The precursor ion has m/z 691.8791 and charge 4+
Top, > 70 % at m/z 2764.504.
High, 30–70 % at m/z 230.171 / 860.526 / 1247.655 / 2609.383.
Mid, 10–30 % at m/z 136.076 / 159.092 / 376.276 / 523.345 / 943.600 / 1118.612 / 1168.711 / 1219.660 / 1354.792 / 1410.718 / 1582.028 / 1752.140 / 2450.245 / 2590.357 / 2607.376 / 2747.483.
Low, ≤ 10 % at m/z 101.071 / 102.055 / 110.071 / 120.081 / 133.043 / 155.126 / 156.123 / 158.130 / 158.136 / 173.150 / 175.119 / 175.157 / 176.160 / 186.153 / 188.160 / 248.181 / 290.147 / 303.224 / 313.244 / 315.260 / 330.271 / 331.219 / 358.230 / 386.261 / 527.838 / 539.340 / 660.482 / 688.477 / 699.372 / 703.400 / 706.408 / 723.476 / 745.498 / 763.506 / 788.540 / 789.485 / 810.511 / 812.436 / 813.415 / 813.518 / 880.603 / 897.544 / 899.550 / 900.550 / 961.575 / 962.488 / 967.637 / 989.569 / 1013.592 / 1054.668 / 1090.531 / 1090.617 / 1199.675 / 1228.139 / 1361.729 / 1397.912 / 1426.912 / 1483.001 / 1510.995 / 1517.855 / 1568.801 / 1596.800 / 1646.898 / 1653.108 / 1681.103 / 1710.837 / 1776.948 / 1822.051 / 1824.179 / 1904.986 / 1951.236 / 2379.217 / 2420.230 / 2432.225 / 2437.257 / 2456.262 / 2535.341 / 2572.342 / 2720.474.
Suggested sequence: [+229.1629]-TK[+229.1629]GDEEEYWNSSK[+229.1629]FK[+229.1629]
Confidence: 99%
Modified residues: a TMT 6/10/11-plex tag on the N-terminus, a TMT 6/10/11-plex tag on K2, a TMT 6/10/11-plex tag on K13 and a TMT 6/10/11-plex tag on K15
Chemical formula: C114[13C]16H198N24[15N]4O37
Calculated mass: 2763.4891 Da
Bond coverage: 14 of 14
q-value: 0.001
Protein: Spermatogenesis-defective protein 39 homolog (VIPAS39, Q9H9C1)
Protein positions: 4-18
Organism: Homo sapiens
Observed mass: 2763.487 Da
Order not fixed by the main ion series: none
Peak labels: prec (2764.504), intact tag (230.171), b4 (860.526), b7 (1247.655), y1 (376.276), b8 (1410.718), Imm-W (159.092), b6 (1118.612), y6 (1168.711), y2 (523.345), Imm-Y (136.076), a7 (1219.660), y7 (1354.792), b5 (989.569), y4 (967.637), a6 (1090.617), y11 (1904.986), y8 (1517.855), b10 (1710.837), y5++ (527.838), b9 (1596.800), y3 (880.603), a9 (1568.801), y9 (1646.898), b1 (331.219), a5 (961.575), b2 (688.477), y5 (1054.668), a2 (660.482), Imm-E (102.055), Imm-F (120.081), a1 (303.224), b3 (745.498)

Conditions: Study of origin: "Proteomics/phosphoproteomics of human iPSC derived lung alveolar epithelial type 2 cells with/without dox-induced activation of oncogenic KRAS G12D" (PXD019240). Taxon: Homo sapiens. Sample details: strain: iPSC line with NKX2-1 GFP and SFTPC tdTomato reporters; material: iPSC-derived alveolar epithelial type 2 cells; genotype: doxycycline-inducible KRAS G12D in AAVS1; extract: whole proteome; tmt mix: doxycycline vs vehicle. The proteins were cleaved with trypsin. Data acquired on Q Exactive HF-X. These are deconvoluted peaks, so an ion of higher charge, the precursor included, can appear at its 1+ m/z.